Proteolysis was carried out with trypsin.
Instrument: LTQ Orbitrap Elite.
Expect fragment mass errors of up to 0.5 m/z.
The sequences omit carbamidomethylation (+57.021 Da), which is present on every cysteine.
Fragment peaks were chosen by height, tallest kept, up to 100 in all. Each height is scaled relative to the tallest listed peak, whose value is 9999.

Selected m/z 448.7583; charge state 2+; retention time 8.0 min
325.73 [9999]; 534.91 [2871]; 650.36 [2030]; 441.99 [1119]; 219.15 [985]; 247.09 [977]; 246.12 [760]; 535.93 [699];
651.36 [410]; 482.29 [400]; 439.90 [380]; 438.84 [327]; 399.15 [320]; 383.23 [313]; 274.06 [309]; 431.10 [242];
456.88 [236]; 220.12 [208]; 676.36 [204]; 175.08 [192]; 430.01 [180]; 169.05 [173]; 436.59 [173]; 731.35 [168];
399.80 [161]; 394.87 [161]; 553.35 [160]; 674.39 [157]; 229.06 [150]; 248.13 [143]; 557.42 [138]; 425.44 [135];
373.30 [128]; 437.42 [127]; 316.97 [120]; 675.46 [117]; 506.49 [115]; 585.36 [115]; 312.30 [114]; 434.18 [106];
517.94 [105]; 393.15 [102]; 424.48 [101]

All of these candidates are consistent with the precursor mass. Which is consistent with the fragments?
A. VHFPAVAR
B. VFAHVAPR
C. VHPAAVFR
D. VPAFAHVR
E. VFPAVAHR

Which one? E, VFPAVAHR. The b and y ion matches total 5 for A, 6 for B, 3 for C, 5 for D and 10 for E.

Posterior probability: 99%
Peaks accounted for: 219.15 (a2), 247.09 (b2), 325.73 (y6++), 383.23 (y3), 399.15 (y7++), 439.90 (parent-H2O++), 482.29 (y4), 650.36 (y6), 651.36 (y6 iso1)